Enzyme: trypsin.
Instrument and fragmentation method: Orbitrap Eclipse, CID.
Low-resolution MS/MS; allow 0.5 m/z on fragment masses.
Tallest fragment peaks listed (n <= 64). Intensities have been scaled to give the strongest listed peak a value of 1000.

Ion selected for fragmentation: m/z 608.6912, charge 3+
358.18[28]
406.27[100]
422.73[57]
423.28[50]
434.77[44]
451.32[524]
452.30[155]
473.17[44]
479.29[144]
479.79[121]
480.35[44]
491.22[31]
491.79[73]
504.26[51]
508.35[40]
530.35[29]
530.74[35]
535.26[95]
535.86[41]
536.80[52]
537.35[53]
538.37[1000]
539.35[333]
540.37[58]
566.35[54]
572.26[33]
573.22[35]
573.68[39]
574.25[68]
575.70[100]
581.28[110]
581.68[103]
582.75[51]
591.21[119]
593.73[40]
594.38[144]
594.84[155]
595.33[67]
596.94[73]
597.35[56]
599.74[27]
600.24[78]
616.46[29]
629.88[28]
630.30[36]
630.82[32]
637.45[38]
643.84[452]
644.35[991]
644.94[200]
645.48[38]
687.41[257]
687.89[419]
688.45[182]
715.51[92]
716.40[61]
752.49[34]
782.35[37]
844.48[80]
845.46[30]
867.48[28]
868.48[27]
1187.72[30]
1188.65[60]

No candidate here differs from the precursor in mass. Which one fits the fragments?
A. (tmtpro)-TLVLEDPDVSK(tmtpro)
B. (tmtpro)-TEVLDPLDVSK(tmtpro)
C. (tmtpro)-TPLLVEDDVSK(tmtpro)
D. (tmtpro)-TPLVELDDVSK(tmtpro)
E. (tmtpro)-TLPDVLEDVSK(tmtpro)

D, which is (tmtpro)-TPLVELDDVSK(tmtpro). Series b and y, matched ions: 6 for A, 9 for B, 8 for C, 11 for D and 7 for E.

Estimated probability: 0.99
Annotation:
ion	m/z
b(1)	406.27
b(5)^2+	422.73
y(1)	451.32
y(1) isotope	452.30
b(6)^2+	479.29
b(7)^2+	536.80
y(2)	538.37
y(2) isotope	539.35
b(8)^2+	594.38
b(3)	616.46
y(3)	637.45
b(9)^2+	644.35
b(10)^2+	687.41
b(4)	715.51
y(4)	752.49
b(5)	844.48
b(5) isotope	845.46
y(5)	867.48
b(8)	1187.72